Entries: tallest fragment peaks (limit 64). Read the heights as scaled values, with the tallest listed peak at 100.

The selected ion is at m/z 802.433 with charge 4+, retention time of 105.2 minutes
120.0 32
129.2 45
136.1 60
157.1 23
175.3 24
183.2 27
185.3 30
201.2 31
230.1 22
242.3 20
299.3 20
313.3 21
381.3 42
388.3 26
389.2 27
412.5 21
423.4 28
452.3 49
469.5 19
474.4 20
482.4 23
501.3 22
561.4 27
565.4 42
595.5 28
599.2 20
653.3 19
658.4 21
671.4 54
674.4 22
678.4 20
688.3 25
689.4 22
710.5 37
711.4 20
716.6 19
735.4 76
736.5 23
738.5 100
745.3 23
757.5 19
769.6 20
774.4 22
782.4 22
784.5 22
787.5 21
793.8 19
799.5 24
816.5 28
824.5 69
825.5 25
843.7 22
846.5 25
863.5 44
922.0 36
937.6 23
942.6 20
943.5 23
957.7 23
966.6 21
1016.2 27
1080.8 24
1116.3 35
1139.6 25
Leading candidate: RVLLLDNLSDYIKPGM[+15.9949]SVEAIQGIIASM[+15.9949]K, confident
Explained intensity: 46% | Bond coverage: 17 of 28 | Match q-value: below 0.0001 | Residues whose order the peaks leave open: R1-L3, S9-D10, Y11-S17, S27-K29
Annotated peaks:
120.0 32 none
129.2 45 a_1 or y_1-H2O
136.1 60 Imm-Y
157.1 23 none
175.3 24 none
183.2 27 none
185.3 30 b_3++
201.2 31 none
230.1 22 none
242.3 20 none
299.3 20 none
313.3 21 none
381.3 42 y_3
388.3 26 none
389.2 27 none
412.5 21 none
423.4 28 none
452.3 49 y_4
469.5 19 b_8++
474.4 20 none
482.4 23 b_4
501.3 22 none
561.4 27 none
565.4 42 y_5
595.5 28 b_5
599.2 20 none
653.3 19 none
658.4 21 none
671.4 54 none
674.4 22 none
678.4 20 y_6
688.3 25 none
689.4 22 none
710.5 37 b_6
711.4 20 b_6 13C
716.6 19 none
735.4 76 y_7
736.5 23 y_7 13C
738.5 100 none
745.3 23 none
757.5 19 none
769.6 20 none
774.4 22 none
782.4 22 none
784.5 22 none
787.5 21 none
793.8 19 none
799.5 24 none
816.5 28 none
824.5 69 b_7
825.5 25 b_7 13C
843.7 22 none
846.5 25 y_8-NH3
863.5 44 y_8
922.0 36 none
937.6 23 b_8
942.6 20 none
943.5 23 none
957.7 23 b_17-H2O++
966.6 21 b_17++
1016.2 27 b_18++
1080.8 24 b_19++
1116.3 35 b_20++
1139.6 25 b_10

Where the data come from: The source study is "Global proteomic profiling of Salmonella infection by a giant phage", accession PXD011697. Source organism: Salmonella phage SPN3US. Recorded for this sample: material: cells; medium: M9CA medium with glucose. The proteins had been digested by trypsin. What were the spectra measured on? Orbitrap Fusion Lumos. Low-resolution MS/MS; allow 0.5 m/z on fragment masses.